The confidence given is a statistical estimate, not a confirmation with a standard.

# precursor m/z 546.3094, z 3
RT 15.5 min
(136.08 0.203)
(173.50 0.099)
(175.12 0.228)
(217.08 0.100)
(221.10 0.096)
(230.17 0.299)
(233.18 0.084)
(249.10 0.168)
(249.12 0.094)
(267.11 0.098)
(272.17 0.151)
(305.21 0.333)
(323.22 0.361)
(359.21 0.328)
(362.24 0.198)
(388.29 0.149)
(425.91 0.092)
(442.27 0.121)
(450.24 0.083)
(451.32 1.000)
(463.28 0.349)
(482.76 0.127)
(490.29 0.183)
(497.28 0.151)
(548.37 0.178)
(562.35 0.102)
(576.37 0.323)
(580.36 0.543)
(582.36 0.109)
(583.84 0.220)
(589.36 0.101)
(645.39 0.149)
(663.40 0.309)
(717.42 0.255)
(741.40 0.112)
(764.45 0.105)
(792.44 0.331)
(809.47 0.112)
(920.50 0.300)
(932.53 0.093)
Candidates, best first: {"(+304.21)-GTLSEQHEK(+304.21)": 0.99}
Modified residues: a TMTpro tag on the N-terminus and a TMTpro tag on K9
Elemental formula: C58[13C]14H119N15[15N]4O23
Theoretical neutral mass: 1635.9077 Da
Error: -0.8 ppm
Intensity explained: 61%
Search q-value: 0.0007
Species: Rattus norvegicus
Neutral mass: 1635.906 Da
Order not fixed by the main ion series: none
Assigned peaks:
ion	m/z
y1	451.32
y2	580.36
b2	463.28
intact tag	305.21
b5	792.44
y3++	359.21
b3	576.37
b4	663.40
b6	920.50
y3	717.42
b1	362.24
a3	548.37
int. HE-H2O	249.10
b4-H2O	645.39
a5	764.45
y2-H2O	562.35
int. SE	217.08
int. HE	267.11

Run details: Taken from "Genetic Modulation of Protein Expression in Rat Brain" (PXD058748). The analysed material came from Rattus norvegicus. Proteolytic enzyme: trypsin. MS instrument: Orbitrap Fusion | fragmentation: HCD.